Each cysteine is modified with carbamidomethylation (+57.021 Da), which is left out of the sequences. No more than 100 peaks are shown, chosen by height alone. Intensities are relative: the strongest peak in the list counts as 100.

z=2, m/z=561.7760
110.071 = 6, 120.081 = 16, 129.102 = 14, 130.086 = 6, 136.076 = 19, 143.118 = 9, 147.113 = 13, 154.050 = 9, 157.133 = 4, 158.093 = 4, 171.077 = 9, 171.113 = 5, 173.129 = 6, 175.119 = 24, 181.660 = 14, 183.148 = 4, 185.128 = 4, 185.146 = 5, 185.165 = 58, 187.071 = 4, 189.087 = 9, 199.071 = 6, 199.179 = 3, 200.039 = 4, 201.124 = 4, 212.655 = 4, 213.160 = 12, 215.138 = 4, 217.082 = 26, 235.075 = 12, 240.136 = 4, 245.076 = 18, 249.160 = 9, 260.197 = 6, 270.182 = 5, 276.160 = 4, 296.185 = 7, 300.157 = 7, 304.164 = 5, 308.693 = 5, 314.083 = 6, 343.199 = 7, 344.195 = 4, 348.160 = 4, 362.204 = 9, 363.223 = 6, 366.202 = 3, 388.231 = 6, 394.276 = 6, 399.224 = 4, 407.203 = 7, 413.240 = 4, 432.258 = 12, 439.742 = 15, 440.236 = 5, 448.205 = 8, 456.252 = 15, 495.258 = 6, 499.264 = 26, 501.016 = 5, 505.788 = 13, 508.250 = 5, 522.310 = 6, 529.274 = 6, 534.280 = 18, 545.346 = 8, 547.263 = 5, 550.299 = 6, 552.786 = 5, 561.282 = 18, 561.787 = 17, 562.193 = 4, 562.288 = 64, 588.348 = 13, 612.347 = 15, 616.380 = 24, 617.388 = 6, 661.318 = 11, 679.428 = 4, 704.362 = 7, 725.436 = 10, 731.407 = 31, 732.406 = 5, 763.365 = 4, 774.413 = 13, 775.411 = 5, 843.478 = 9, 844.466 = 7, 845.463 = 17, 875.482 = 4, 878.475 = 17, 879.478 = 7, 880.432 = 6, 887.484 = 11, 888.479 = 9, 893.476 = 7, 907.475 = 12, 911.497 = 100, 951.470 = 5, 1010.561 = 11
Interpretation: DEFDALKER (confidence 99%)
Monoisotopic mass: 1121.5353 Da
Precursor error: +1.9 ppm
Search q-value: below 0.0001
From protein: Phosphoenolpyruvate carboxykinase [GTP] (pckG, P9WIH3)
Protein positions: 596-604
Species: Mycobacterium tuberculosis
Observed mass: 1121.537 Da
Assignments:
y1: 175.119
y2: 304.164
y3: 432.258
y4: 545.346
y5: 616.380
y5²⁺: 308.693
y6: 731.407
y6²⁺: 366.202
y7: 878.475
y7²⁺: 439.742
b2: 245.076
y1-NH3: 158.093
y8-H2O²⁺: 495.258
a2: 217.082
int(DAL): 300.157
imm. F: 120.081
y5 M+1: 617.388
y6 M+1: 732.406
y7 M+1: 879.478
Apparently also in the isolation window: LVGEILHGTGK (2+, m/z 562.33): y1 147.113, b2 213.160, b3 270.182, y4 362.204, b4 399.224, y5 499.264, y6 612.347, y7 725.436, y9 911.497, y10 1010.561

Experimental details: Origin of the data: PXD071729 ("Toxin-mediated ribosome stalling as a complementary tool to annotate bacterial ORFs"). Sample: Mycobacterium tuberculosis H37Rv. Enzymatic digestion was performed using trypsin. Measured on Orbitrap Eclipse.